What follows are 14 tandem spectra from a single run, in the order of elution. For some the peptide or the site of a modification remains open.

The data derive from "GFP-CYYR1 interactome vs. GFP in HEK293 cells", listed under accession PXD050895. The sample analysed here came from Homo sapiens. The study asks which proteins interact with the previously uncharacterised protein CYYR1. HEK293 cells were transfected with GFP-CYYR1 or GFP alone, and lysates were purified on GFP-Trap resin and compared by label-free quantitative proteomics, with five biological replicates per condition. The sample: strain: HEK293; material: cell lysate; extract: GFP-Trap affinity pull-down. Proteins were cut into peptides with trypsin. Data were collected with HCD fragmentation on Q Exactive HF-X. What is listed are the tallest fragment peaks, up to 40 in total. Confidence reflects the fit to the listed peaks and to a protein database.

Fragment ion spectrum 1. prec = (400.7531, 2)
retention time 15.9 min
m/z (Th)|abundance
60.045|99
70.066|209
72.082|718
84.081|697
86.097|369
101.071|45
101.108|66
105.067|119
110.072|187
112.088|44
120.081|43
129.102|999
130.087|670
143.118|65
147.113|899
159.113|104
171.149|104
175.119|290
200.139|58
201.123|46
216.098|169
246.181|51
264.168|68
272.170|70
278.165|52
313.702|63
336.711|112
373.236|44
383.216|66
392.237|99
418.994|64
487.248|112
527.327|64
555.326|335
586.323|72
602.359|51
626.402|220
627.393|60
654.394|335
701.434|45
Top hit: VVREAVK
Conf.: 98%
Assigned peaks: 147.113 (y1), 246.181 (y2), 602.359 (y5), 701.434 (y6), 555.326 (b5), 278.165 (b5^2), 654.394 (b6), 129.102 (y1-H2O), 130.087 (y1-NH3), 171.149 (a2), 527.327 (a5), 626.402 (a6), 392.237 (precursor-NH3^2), 72.082 (imm. V), 84.081 (imm. K-NH3), 101.108 (imm. K), 112.088 (imm. R-NH3)

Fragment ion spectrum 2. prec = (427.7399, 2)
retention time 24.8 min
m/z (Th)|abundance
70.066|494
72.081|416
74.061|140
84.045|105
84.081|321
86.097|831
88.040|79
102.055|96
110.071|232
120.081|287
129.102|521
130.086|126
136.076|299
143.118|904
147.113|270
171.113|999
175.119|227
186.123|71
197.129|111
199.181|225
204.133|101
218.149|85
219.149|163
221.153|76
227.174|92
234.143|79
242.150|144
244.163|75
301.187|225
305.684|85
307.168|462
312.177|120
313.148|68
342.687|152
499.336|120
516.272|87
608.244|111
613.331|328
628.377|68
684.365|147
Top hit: GLAPNTPGK
Conf.: 99%
Assigned peaks: 147.113 (y1), 204.133 (y2), 301.187 (y3), 516.272 (y5), 613.331 (y6), 307.168 (y6^2), 684.365 (y7), 342.687 (y7^2), 171.113 (b2), 242.150 (b3), 129.102 (y1-H2O), 130.086 (y1-NH3), 186.123 (y2-H2O), 143.118 (a2), 313.148 (PNT internal), 70.066 (imm. P), 74.061 (imm. T), 84.081 (imm. K-NH3), 86.097 (imm. L/I)

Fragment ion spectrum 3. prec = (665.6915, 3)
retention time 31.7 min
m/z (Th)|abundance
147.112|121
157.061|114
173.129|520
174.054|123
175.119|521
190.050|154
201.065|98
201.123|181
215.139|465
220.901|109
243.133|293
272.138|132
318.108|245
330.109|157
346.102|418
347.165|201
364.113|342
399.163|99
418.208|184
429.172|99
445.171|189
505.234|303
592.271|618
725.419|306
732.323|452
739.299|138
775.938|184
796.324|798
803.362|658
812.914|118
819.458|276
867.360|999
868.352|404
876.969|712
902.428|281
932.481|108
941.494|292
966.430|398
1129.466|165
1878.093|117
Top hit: IEDSTGLNRPGPAPLSSRK
Conf.: 90%
Assigned peaks: 147.112 (y1), 725.419 (y14^2), 775.938 (y15^2), 819.458 (y16^2), 876.969 (y17^2), 941.494 (y18^2), 243.133 (b2), 932.481 (y18-H2O^2), 215.139 (a2)

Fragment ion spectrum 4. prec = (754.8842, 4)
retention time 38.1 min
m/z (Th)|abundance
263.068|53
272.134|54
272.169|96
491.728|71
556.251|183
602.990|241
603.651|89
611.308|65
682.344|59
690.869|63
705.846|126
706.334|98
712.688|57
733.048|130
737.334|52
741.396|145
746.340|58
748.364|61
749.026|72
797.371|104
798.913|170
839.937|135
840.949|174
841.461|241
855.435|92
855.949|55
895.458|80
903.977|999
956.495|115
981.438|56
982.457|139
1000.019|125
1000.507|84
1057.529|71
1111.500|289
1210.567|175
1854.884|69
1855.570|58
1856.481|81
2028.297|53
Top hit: DRPLEADGQEVPLDTSGSQARPHLSGRK
Conf.: 90%
Assigned peaks: 690.869 (y13^2), 741.396 (y14^2), 798.913 (y15^2), 855.435 (y16^2), 903.977 (y17^2), 602.990 (y17^3), 272.134 (b2), 611.308 (b5), 682.344 (b6), 797.371 (b7), 982.457 (b9), 491.728 (b9^2), 1111.500 (b10), 556.251 (b10^2), 1210.567 (b11), 272.169 (y5-NH3^2), 895.458 (y17-NH3^2)

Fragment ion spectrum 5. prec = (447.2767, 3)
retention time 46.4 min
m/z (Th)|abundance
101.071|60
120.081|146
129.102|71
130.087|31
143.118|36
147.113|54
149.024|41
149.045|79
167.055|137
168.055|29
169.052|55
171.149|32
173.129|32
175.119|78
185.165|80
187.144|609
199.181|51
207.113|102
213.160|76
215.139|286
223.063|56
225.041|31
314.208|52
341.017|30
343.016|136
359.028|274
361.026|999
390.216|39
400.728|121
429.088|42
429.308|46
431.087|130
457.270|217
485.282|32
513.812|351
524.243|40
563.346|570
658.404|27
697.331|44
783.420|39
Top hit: TLVLIGAQGVGRR
Conf.: 90%
Assigned peaks: 175.119 (y1), 400.728 (y8^2), 457.270 (y9^2), 513.812 (y10^2), 563.346 (y11^2), 215.139 (b2), 314.208 (b3), 783.420 (y8-NH3), 187.144 (a2), 185.165 (LV-CO internal), 213.160 (LV internal), 101.071 (imm. Q)

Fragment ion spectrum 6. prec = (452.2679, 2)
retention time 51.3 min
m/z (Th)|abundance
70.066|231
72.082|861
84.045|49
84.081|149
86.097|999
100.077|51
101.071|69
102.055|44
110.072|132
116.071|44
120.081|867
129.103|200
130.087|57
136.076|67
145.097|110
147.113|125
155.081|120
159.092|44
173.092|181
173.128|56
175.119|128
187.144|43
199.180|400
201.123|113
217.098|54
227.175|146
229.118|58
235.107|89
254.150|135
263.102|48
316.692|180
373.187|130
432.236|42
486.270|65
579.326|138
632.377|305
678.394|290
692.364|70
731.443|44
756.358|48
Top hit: ATVPFQLK
Conf.: 90%
Assigned peaks: 147.113 (y1), 632.377 (y5), 316.692 (y5^2), 731.443 (y6), 173.092 (b2), 129.103 (y1-H2O), 130.087 (y1-NH3), 155.081 (b2-H2O), 254.150 (b3-H2O), 145.097 (a2), 173.128 (TV-CO internal), 201.123 (TV internal), 373.187 (PFQ internal), 486.270 (PFQL internal), 70.066 (imm. P), 72.082 (imm. V), 84.045 (imm. Q-NH3), 84.081 (imm. K-NH3), 86.097 (imm. L/I), 101.071 (imm. Q), 120.081 (imm. F)

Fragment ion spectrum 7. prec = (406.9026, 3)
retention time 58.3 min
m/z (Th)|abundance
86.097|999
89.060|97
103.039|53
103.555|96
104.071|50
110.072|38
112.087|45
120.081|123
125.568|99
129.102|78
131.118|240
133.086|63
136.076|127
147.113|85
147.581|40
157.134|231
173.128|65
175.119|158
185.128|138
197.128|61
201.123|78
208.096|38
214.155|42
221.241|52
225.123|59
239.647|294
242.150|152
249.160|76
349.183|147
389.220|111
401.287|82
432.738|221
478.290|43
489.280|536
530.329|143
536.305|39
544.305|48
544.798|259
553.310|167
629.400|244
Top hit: LQLSLADFRR
Conf.: 99%
Assigned peaks: 175.119 (y1), 478.290 (y3), 239.647 (y3^2), 389.220 (y6^2), 432.738 (y7^2), 489.280 (y8^2), 553.310 (y9^2), 242.150 (b2), 544.305 (y9-H2O^2), 544.798 (y9-NH3^2), 225.123 (b2-NH3), 214.155 (a2), 157.134 (LA-CO internal), 173.128 (LS-CO internal), 185.128 (LA internal), 201.123 (LS internal), 86.097 (imm. L/I), 112.087 (imm. R-NH3), 120.081 (imm. F)

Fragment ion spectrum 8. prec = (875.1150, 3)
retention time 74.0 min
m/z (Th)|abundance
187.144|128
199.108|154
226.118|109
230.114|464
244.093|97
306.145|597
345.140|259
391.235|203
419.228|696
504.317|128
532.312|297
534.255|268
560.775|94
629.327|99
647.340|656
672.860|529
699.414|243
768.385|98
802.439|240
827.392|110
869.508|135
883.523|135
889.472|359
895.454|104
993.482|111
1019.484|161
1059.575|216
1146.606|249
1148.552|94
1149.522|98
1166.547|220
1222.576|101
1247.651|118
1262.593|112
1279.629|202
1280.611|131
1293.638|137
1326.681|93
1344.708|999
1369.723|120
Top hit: QAGFKESDVGFIPTSGLSGENLITR
Conf.: 90%
Assigned peaks: 802.439 (y7), 889.472 (y8), 1059.575 (y10), 1146.606 (y11), 1247.651 (y12), 1344.708 (y13), 672.860 (y13^2), 1019.484 (b10), 1166.547 (b11), 1279.629 (b12), 1149.522 (b11-NH3), 1262.593 (b12-NH3)

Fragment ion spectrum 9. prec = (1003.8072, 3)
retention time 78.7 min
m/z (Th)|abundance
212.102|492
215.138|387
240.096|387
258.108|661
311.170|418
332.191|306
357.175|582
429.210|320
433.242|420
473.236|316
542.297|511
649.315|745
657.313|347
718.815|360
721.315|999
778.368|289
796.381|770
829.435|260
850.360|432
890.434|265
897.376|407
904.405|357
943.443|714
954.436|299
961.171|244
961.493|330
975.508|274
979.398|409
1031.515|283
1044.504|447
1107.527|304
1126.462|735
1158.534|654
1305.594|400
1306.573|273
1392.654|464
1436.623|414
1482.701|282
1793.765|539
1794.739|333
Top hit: STSVPAPYISVTPDASPNVFEEPESNM[+15.9949]K
Conf.: 60%
Assigned peaks: 721.315 (y6), 850.360 (y7), 979.398 (y8), 1126.462 (y9), 1436.623 (y12), 718.815 (y12^2), 657.313 (y6-CH4SO), 258.108 (b3-H2O), 357.175 (b4-H2O), 311.170 (PNV internal), 429.210 (PAPY internal), 542.297 (PAPYI internal)

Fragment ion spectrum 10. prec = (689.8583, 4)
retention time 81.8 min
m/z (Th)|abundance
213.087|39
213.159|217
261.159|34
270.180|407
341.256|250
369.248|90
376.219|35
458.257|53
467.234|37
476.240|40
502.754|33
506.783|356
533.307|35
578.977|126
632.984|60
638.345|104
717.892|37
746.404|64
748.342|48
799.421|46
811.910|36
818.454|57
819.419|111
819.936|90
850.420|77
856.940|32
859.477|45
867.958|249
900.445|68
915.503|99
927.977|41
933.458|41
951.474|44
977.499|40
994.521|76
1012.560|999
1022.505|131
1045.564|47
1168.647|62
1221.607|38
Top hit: AIRPPCPDTAPPSSALHWLADLATQK
Conf.: 90%
Assigned peaks: 376.219 (y3), 746.404 (y7), 859.477 (y8), 1045.564 (y9), 867.958 (y16^2), 578.977 (y16^3), 638.345 (b6), 850.420 (b8), 951.474 (b9), 476.240 (b9^2), 1022.505 (b10), 933.458 (b9-H2O), 467.234 (b9-H2O^2), 502.754 (b10-H2O^2)

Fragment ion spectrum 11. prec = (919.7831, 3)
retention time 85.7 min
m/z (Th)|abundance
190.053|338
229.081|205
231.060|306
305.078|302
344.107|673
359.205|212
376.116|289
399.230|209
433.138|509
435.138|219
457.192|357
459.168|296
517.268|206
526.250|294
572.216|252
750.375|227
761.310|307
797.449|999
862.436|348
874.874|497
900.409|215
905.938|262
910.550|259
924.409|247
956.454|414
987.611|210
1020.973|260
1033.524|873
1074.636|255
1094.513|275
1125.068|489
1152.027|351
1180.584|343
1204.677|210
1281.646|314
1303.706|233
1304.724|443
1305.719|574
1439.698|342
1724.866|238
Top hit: FWEGDFHRDMEALNVLPPDVLTR
Conf.: 60%
Assigned peaks: 797.449 (y7), 399.230 (y7^2), 761.310 (b12^2), 874.874 (b14^2), 924.409 (b15^2), 1020.973 (b17-NH3^2), 376.116 (DME internal)

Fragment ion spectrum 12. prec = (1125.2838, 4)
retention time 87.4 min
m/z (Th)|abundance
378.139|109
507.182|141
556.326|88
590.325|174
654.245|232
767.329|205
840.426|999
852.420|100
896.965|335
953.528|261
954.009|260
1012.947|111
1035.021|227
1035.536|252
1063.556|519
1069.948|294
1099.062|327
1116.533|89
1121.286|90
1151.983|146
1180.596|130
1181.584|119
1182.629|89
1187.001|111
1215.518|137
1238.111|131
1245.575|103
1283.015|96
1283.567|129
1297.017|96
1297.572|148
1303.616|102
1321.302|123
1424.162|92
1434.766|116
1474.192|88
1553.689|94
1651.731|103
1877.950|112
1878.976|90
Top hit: [-17.0265]-QHEEFIWLHDSFVENEDYAGYIIPPAPPRPDFDASREK
Conf.: 90%
Assigned peaks: 590.325 (y5), 852.420 (y7), 840.426 (y15^2), 896.965 (y16^2), 953.528 (y17^2), 1035.021 (y18^2), 1063.556 (y19^2), 1099.062 (y20^2), 1180.596 (y21^2), 1238.111 (y22^2), 1424.162 (y25^2), 378.139 (b3), 507.182 (b4), 654.245 (b5), 767.329 (b6), 1651.731 (b13), 1069.948 (b17^2), 1187.001 (b19^2), 1215.518 (b20^2), 1303.616 (b33^3)

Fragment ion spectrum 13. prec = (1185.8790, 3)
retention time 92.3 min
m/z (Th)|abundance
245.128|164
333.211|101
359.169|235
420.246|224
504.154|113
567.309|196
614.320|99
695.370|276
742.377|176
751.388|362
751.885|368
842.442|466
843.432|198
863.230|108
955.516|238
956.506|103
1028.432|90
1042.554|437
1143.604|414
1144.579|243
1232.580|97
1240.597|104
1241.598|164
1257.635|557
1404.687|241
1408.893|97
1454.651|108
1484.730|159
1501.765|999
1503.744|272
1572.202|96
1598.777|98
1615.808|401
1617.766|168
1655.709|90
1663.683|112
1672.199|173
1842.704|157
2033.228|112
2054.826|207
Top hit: IVSDGEDEDDSFKDTSSINPFNTSLFQFSSVK
Conf.: 90%
Assigned peaks: 333.211 (y3), 420.246 (y4), 567.309 (y5), 695.370 (y6), 842.442 (y7), 955.516 (y8), 1042.554 (y9), 1143.604 (y10), 1257.635 (y11), 1501.765 (y13), 751.388 (y13^2), 1615.808 (y14), 1655.709 (b30^2), 1240.597 (y11-NH3), 1484.730 (y13-NH3), 742.377 (y13-H2O^2), 1598.777 (y14-NH3), 245.128 (PF internal), 359.169 (NPF internal), 751.885 (y13^2+i)

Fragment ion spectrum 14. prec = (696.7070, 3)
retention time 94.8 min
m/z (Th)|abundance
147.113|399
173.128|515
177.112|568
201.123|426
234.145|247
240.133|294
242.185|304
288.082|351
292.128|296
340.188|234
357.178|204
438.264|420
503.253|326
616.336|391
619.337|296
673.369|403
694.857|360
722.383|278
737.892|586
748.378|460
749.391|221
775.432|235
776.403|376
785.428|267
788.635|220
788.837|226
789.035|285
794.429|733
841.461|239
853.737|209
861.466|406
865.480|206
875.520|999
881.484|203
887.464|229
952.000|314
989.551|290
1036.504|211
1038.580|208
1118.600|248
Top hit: SLNQYPALYYPELYILK
Conf.: 90%
Assigned peaks: 147.113 (y1), 875.520 (y7), 438.264 (y7^2), 1038.580 (y8), 201.123 (b2), 887.464 (b8), 242.185 (y2-H2O), 173.128 (a2), 340.188 (PEL internal), 616.336 (PELYI internal)